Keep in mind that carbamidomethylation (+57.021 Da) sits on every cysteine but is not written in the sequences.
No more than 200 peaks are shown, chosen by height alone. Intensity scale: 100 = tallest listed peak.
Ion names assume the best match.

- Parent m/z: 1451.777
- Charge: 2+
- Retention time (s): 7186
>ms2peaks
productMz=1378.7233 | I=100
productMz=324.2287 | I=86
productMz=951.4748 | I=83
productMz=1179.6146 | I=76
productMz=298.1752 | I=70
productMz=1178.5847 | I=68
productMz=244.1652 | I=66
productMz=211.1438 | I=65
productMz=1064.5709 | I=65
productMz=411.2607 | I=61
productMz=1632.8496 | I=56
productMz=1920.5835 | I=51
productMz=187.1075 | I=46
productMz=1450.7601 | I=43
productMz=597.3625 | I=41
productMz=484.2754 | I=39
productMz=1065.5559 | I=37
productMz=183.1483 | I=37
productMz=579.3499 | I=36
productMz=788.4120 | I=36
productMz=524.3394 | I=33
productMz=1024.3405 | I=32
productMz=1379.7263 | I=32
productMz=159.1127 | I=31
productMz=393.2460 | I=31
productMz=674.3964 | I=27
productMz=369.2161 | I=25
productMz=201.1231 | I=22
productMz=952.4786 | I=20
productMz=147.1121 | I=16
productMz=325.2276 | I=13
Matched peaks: 147.1121 (y1), 788.4120 (y7), 951.4748 (y8), 1064.5709 (y9), 1178.5847 (y10), 1378.7233 (y12), 187.1075 (b2), 484.2754 (b5), 597.3625 (b6), 369.2161 (b4-H2O), 579.3499 (b6-H2O), 159.1127 (a2), 183.1483 (internal PI-CO), 201.1231 (internal IS), 211.1438 (internal PI), 298.1752 (internal ISP), 324.2287 (internal PII), 411.2607 (internal ISPI), 952.4786 (y8 13C), 1379.7263 (y12 13C)
Top candidate: SVISPIIITNTDQAASINIYDENAVIK - 0.90
Modifications: none; Elemental formula: C128H212N32O44; Monoisotopic mass: 2901.5335 Da; Share of listed intensity explained: 68%; Observed mass: 2901.539 Da; Order not fixed by the main ion series: S1-V2, I3-P5, I7-A15, S16-I17, D21-I26

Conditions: The sample originates from Staphylococcus aureus. Digestion of the proteins employed trypsin. Instrument: Orbitrap Fusion Lumos.